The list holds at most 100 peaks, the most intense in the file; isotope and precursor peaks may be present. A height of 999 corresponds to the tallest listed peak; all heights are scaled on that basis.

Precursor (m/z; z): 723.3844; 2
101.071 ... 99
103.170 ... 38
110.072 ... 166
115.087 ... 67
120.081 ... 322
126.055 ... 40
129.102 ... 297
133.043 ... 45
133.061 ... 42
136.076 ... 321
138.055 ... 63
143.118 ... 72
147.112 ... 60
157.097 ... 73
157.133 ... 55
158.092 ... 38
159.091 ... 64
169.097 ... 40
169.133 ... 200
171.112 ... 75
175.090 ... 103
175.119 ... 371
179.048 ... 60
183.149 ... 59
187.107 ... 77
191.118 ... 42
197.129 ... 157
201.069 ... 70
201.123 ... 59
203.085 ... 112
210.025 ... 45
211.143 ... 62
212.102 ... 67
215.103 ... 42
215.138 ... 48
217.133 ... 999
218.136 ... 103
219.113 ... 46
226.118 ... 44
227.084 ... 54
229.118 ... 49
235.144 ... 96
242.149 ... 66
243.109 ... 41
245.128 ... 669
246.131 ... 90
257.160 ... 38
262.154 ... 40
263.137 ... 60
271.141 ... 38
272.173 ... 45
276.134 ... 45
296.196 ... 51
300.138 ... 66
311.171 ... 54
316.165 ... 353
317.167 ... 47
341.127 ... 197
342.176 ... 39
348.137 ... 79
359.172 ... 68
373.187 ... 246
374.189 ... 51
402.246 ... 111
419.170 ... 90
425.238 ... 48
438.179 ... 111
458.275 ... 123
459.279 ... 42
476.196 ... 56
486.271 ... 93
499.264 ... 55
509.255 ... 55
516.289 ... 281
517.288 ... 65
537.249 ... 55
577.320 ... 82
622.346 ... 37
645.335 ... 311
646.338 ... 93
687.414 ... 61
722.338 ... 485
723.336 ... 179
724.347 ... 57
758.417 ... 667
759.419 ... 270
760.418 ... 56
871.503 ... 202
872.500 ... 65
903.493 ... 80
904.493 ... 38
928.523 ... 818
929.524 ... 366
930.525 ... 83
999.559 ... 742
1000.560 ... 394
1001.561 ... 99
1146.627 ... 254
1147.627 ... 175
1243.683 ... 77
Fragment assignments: 120.081 imm(F) | 158.092 y1-NH3 | 175.090 a2 | 175.119 y1 | 203.085 b2 | 242.149 int. AGI | 243.109 int. NGA | 257.160 y2-NH3 | 276.134 int. FAG | 300.138 b3 | 316.165 int. PFA | 317.167 int. PFA iso1 | 342.176 int. NGAV | 348.137 int. CPF | 373.187 int. PFAG | 374.189 int. PFAG iso1 | 402.246 y4 | 486.271 int. PFAGI | 499.264 y5-NH3 | 516.289 y5 | 517.288 y5 iso1 | 622.346 y12^2+ | 645.335 y6 | 646.338 y6 iso1 | 758.417 y7 | 759.419 y7 iso1 | 760.418 y7 iso2 | 871.503 y8 | 872.500 y8 iso1 | 928.523 y9 | 929.524 y9 iso1 | 930.525 y9 iso2 | 999.559 y10 | 1000.560 y10 iso1 | 1001.561 y10 iso2 | 1146.627 y11 | 1147.627 y11 iso1 | 1243.683 y12
Proposed peptides:
* VCPFAGILENGAVR | 99%
Matched intensity: 52%
Bonds covered: 10 of 13
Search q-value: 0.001
Species: Homo sapiens

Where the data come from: Species: Homo sapiens. Digestion protease: trypsin. MS/MS on Q Exactive, fragmentation by HCD.